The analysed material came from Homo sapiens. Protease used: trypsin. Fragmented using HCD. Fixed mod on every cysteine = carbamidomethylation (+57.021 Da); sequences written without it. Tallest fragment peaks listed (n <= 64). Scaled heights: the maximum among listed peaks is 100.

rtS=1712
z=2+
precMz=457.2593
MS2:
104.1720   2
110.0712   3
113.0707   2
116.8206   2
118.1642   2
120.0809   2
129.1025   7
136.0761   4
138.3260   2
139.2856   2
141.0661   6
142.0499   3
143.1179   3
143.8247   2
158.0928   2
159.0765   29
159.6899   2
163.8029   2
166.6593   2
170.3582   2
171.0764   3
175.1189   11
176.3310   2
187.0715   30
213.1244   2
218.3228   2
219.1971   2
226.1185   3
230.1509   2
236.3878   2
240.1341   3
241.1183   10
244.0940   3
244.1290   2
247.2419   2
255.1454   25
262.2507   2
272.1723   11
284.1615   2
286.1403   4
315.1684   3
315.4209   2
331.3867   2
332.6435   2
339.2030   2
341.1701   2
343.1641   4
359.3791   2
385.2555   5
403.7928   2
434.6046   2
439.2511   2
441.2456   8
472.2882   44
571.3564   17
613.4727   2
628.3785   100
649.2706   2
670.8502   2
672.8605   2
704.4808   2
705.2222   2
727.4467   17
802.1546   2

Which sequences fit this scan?
- N(+0.98)AVGVSLPR	secure, 99%

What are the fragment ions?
[(175.12, "y1"), (272.17, "y2"), (385.26, "y3"), (472.29, "y4"), (571.36, "y5"), (628.38, "y6"), (727.45, "y7"), (187.07, "b2"), (286.14, "b3"), (343.16, "b4"), (158.09, "y1-NH3"), (255.15, "y2-NH3"), (159.08, "a2"), (315.17, "a4"), (226.12, "int. GVS-H2O"), (244.13, "int. GVS")]